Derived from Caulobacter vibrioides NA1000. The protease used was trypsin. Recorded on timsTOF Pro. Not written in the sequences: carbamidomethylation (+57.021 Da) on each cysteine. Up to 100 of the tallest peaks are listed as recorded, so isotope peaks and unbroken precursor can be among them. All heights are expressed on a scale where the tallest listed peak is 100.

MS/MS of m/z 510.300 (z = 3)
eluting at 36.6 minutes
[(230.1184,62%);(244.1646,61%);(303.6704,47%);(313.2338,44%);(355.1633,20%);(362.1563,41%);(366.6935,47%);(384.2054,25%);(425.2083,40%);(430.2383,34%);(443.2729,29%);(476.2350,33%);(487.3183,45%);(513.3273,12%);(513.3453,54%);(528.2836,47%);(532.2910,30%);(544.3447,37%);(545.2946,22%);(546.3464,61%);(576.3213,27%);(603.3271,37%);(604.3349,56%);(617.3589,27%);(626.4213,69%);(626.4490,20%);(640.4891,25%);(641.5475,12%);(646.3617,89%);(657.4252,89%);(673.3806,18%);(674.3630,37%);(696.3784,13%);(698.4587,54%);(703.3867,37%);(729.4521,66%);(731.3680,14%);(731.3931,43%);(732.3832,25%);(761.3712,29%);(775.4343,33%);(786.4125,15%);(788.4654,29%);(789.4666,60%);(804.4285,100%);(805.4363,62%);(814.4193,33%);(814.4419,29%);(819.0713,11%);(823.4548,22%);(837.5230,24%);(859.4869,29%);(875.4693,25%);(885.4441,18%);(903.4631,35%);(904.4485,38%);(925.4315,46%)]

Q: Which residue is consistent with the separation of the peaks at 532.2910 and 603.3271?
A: The gap equals 71.0361 and corresponds to alanine (A), which has a residue mass of 71.0371.

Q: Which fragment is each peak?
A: 244.1646 is y2, 513.3453 is y5, 626.4213 is y6, 532.2910 is b4, 603.3271 is b5, 674.3630 is b6, 731.3931 is b7, 903.4631 is b9, 837.5230 is y9-H2O, 814.4193 is b8-H2O, 885.4441 is b9-H2O, 528.2836 is b11-H2O++, 703.3867 is a7

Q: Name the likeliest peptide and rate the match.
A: LRDFAAGTAIGIVPK
Probability correct: 99%

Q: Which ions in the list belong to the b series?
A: b4, b5, b6, b7 and b9.

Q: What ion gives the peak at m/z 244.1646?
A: m/z: 244.1646 | Ion: y2 | Description: the last 2 residues (PK), charge 1+